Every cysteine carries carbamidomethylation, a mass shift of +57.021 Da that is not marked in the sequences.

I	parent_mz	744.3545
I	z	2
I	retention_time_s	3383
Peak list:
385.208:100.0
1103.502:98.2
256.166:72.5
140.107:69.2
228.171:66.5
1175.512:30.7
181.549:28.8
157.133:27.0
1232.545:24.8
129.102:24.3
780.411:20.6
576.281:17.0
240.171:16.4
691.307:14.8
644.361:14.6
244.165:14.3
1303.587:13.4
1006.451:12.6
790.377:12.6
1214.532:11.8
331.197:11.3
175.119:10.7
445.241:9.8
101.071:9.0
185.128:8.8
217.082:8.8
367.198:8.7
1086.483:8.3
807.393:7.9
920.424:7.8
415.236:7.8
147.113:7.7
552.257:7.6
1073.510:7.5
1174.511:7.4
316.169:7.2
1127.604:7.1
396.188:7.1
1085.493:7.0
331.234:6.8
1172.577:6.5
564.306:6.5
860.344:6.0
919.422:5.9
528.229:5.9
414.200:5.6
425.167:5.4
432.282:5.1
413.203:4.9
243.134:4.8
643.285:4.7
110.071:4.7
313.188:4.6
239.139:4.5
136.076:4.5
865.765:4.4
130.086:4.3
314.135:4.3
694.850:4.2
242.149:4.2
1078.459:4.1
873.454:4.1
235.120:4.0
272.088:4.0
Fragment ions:
147.113  y1 +K
244.165  y2 +P
331.197  y3 +S
445.241  y4 +N
576.281  y5 +M
691.307  y6 +D
790.377  y7 +V
919.422  y8 +E
1006.451  y9 +S
1103.502  y10 +P
552.257  y10^2
1232.545  y11 +E
1303.587  y12 +A
256.166  b2 +K(prop)A
385.208  b3 +E
129.102  y1-H2O
130.086  y1-NH3
313.188  y3-H2O
1085.493  y10-H2O
1086.483  y10-NH3
1214.532  y11-H2O
643.285  y12-H2O^2
239.139  b2-NH3
367.198  b3-H2O
157.133  a1
228.171  a2
217.082  int SE
314.135  int EPS
413.203  int PSEV
528.229  int PSEVD
Candidate: K(prop)AEPSEVDMNSPK - very likely, 85%
Calculated mass: 1486.6974 Da; Mass error: -2.0 ppm; Share of listed intensity explained: 64%; Bonds covered: 12 of 12; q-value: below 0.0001; Protein match: Nucleolar RNA helicase 2 (DDX21, Q9NR30); Protein positions: 61-73; Observed mass: 1486.694 Da; Residues the ladder does not order: none

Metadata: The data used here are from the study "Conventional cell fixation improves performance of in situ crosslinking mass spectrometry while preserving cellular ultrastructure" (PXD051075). Species listed for the study: Escherichia coli and Homo sapiens. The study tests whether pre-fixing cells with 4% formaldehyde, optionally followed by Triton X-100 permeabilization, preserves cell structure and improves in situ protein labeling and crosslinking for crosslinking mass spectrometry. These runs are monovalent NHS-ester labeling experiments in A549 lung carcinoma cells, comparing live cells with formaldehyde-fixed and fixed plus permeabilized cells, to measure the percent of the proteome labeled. Recorded for this sample: strain: A549; material: cells; treatment: 4% formaldehyde fixation; dose: 1 mM labeling reagent; time: 30 min labeling; medium: Ham's F-12K with 10% FBS. Proteins were subjected to digestion with trypsin. Fragmentation: HCD; instrument: Orbitrap Eclipse.